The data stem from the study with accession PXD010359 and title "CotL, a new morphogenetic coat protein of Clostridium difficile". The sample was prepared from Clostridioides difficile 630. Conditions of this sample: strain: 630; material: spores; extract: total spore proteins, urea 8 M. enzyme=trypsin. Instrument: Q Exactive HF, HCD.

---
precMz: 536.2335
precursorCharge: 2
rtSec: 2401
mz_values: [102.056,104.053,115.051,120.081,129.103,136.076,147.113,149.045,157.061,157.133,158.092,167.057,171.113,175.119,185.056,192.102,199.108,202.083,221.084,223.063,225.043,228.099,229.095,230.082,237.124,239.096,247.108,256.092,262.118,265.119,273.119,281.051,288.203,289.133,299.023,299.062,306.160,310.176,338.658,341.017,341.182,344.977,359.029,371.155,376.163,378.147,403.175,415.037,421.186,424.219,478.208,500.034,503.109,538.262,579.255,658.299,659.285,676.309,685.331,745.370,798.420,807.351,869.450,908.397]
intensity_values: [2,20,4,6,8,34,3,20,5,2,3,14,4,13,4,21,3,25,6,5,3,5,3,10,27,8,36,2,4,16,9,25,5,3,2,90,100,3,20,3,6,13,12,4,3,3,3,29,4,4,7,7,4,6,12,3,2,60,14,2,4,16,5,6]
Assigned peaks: 175.12 (y1 +R) | 306.16 (y2 +M) | 421.19 (y3 +N(deam)) | 478.21 (y4 +G) | 579.26 (y5 +T) | 676.31 (y6 +P) | 338.66 (y6++) | 807.35 (y7 +M) | 908.40 (y8 +T) | 265.12 (b2 +YT) | 158.09 (y1-NH3) | 289.13 (y2-NH3) | 403.18 (y3-H2O) | 658.30 (y6-H2O) | 659.29 (y6-NH3) | 247.11 (b2-H2O) | 378.15 (b3-H2O) | 237.12 (a2) | 171.11 (PT-CO internal) | 199.11 (PT internal) | 371.16 (PTGN(deam) internal) | 104.05 (imm(M)) | 136.08 (imm(Y))
Putative peptide: YTMPTGN(deam)MR
Reliability: 99%
Mods: deamidation on N7
Chemical formula: C44H70N12O15S2
Calculated mass: 1070.4525 Da
Mass error: -0.1 ppm
Bonds covered: 8 of 8
Source protein: Spore coat protein, manganese catalase (cotD, Q181Y5)
Taxon: Clostridioides difficile
Measured neutral mass: 1070.452 Da
Residues the ladder does not order: none